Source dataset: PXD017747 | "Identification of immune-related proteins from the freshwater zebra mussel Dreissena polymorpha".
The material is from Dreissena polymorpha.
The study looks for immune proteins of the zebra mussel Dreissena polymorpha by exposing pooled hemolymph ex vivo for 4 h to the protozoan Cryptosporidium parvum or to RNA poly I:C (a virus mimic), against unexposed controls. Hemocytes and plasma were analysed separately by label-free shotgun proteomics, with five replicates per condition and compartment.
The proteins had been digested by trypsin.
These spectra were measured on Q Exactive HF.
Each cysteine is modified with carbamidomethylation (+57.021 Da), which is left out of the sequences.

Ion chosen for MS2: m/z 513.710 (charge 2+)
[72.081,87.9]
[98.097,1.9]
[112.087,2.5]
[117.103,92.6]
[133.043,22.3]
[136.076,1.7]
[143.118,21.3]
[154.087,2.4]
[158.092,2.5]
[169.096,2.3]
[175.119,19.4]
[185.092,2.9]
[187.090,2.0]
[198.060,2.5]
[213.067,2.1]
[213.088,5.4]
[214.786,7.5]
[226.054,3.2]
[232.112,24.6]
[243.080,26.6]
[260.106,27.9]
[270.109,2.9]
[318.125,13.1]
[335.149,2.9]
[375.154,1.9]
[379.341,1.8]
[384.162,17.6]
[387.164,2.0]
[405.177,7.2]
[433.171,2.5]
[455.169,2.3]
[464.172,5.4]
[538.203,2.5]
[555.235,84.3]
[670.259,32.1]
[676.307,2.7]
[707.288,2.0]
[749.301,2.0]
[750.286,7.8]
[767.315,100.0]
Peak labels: y1 +R 175.119 | y2 +C 335.149 | y4 +GY 555.235 | y5 +D 670.259 | y6 +P 767.315 | y6++ 384.162 | y7++ +C 464.172 | b2 +VC 260.106 | y1-NH3 158.092 | y2-NH3 318.125 | y4-NH3 538.203 | y6-H2O 749.301 | y6-NH3 750.286 | y6-H2O++ 375.154 | y7-H2O++ 455.169 | a2 232.112 | int. PD-CO 185.092 | int. PD 213.088 | int. PDG 270.109 | int. PDGY 433.171 | Imm-V 72.081 | Imm-R-NH3 112.087 | Imm-C(cam) 133.043 | Imm-Y 136.076
Best match: VCPDGYCR
Conf.: firm, 99%
Calculated monoisotopic mass: 1025.4059 Da | Matched intensity: 72% | Cleavages seen: 6 of 7 | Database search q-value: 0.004 | Neutral mass: 1025.405 Da